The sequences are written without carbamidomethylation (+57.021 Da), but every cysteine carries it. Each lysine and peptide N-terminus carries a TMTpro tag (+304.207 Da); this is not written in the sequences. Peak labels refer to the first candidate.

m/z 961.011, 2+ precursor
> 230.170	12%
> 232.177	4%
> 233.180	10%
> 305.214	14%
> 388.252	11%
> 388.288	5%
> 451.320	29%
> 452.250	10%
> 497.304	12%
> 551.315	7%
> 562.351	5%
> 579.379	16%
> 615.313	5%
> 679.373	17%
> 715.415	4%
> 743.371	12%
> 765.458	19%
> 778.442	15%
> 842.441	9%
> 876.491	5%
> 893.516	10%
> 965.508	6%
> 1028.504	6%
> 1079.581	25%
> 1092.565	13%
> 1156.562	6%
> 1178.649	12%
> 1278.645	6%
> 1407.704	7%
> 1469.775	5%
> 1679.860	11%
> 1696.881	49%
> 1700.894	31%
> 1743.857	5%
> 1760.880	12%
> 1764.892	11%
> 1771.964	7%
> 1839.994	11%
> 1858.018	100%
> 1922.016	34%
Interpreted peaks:
m/z 451.32: y1
m/z 579.38: y2
m/z 765.46: y3
m/z 893.52: y4
m/z 1079.58: y6
m/z 1178.65: y7
m/z 1469.78: y9
m/z 452.25: b1
m/z 615.31: b2
m/z 743.37: b3
m/z 842.44: b4
m/z 1028.50: b6
m/z 1156.56: b7
m/z 562.35: y2-NH3
m/z 876.49: y4-NH3
m/z 551.32: b2-CH4SO
m/z 679.37: b3-CH4SO
m/z 778.44: b4-CH4SO
m/z 1092.57: b7-CH4SO
m/z 1278.65: b8-CH4SO
m/z 305.21: cleaved tag
Sequence: M(+15.99)YQVGEQWQK
Confidence: near certain, 99%
Mods: oxidation on M1
Theoretical neutral mass: 1920.0061 Da
Bond coverage: 8 of 9
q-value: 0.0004
Protein: Fibronectin (FN1, A0A9F5IAW4)
Species: Python bivittatus
Order not shown by the fragments: G5-E6

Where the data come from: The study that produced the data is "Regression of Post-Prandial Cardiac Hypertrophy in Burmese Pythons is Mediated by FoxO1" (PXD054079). Taxonomy: Python bivittatus. Conditions of this sample: material: heart ventricle tissue; mixed: pooled feeding timepoints (TMT multiplex). Proteolytic enzyme: trypsin. Source instrument: Q Exactive HF-X. The peak lists were processed by MaxQuant, which moves fragments of known charge to their 1+ m/z.